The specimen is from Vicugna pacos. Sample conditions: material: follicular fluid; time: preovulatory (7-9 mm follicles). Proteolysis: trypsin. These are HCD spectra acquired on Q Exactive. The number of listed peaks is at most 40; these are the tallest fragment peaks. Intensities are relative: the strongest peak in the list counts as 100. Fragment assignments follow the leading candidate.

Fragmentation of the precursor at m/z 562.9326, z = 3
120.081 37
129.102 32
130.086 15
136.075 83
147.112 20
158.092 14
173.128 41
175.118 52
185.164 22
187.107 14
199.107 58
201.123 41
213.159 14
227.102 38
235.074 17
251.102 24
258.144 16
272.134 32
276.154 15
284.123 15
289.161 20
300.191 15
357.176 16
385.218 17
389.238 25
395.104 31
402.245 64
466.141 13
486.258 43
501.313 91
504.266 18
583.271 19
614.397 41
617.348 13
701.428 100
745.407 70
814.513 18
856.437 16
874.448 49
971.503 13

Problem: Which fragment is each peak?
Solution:
* 175.118 = y1 +R
* 289.161 = y2 +N
* 402.245 = y3 +L
* 501.313 = y4 +V
* 614.397 = y5 +L
* 701.428 = y6 +S
* 814.513 = y7 +L
* 235.074 = b2 +M[Oxidation]S
* 395.104 = b3 +C[Carbamidomethyl]
* 466.141 = b4 +A
* 158.092 = y1-NH3
* 272.134 = y2-NH3
* 385.218 = y3-NH3
* 173.128 = int(LS-CO)
* 185.164 = int(LV-CO)
* 201.123 = int(LS)
* 213.159 = int(LV)
* 300.191 = int(SLV)
* 136.075 = imm. Y

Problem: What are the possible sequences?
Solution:
1. M[Oxidation]SC[Carbamidomethyl]AEDYLSLVLNR	0.99